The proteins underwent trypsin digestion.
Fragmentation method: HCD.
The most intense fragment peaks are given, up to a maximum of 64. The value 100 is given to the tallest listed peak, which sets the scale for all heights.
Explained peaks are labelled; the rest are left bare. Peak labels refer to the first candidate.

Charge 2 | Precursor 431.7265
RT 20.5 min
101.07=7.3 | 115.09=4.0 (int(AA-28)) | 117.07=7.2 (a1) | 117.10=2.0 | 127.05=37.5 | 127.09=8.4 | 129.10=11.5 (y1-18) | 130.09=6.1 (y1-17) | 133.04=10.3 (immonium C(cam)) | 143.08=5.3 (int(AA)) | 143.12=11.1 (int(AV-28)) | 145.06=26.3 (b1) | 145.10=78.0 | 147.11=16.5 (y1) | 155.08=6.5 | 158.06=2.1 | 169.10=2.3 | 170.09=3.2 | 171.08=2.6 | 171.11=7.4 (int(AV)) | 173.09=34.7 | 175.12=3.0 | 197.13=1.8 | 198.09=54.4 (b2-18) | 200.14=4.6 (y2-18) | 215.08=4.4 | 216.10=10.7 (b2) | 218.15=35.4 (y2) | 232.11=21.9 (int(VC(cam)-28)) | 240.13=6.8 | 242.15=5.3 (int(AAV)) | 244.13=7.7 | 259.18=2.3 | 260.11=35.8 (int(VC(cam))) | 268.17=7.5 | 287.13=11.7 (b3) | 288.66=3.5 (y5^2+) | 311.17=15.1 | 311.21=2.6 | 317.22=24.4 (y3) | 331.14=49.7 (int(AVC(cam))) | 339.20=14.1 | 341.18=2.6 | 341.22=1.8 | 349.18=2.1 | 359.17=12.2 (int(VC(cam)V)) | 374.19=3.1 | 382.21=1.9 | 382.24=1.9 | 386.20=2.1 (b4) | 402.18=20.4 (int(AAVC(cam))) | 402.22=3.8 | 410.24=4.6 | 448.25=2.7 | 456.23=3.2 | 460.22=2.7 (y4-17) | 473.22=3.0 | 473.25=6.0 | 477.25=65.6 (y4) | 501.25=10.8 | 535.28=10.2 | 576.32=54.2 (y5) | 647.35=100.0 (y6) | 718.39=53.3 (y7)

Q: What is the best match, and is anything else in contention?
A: (carb)-TAAVC(cam)VAK (99%)

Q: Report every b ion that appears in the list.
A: b1, b2, b3 and b4.

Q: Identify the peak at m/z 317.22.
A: m/z 317.22 is labelled y3, which refers to the last 3 residues (VAK), charge 1+.

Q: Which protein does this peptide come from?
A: AP-1 complex subunit beta-1 (AP1B1, Q10567), residues 140 to 147 (other genes whose proteins hold it: 1).

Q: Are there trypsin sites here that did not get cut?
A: No site was missed.